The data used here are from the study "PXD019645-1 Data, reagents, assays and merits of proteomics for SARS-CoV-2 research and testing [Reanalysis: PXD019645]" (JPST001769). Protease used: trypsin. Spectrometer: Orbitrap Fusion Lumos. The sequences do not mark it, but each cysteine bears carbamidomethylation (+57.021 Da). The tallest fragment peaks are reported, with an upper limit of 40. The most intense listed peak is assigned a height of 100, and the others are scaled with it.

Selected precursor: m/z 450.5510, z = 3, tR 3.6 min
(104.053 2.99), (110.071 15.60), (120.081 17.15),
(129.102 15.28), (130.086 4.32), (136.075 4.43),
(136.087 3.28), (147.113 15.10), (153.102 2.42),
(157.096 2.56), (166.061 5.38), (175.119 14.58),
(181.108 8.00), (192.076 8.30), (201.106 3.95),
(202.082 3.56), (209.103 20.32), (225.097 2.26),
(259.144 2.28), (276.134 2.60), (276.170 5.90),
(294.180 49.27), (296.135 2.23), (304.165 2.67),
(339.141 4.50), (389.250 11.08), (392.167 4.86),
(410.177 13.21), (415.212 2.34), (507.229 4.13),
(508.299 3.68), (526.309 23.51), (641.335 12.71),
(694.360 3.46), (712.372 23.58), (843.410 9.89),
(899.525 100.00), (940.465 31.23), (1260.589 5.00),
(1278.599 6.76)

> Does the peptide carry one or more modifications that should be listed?
Nope.

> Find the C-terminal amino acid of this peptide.
Arginine [R].

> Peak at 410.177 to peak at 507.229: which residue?
Taking the difference yields 97.052, in agreement with proline (P), residue mass 97.053.

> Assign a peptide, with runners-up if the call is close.
AHSNPMADHTLR
Est. probability: 99%

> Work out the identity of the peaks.
imm M = 104.05, imm H = 110.07, y1 = 175.12, a2 = 181.11, int(SN) = 202.08, b2 = 209.10, int(HS) = 225.10, b3 = 296.14, int(HSN) = 339.14, y3 = 389.25, b4-H2O = 392.17, b4 = 410.18, b5 = 507.23, y4-H2O = 508.30, y4 = 526.31, y5 = 641.34, y6-H2O = 694.36, y6 = 712.37, y7 = 843.41, y8 = 940.47, y11-H2O = 1260.59, y11 = 1278.60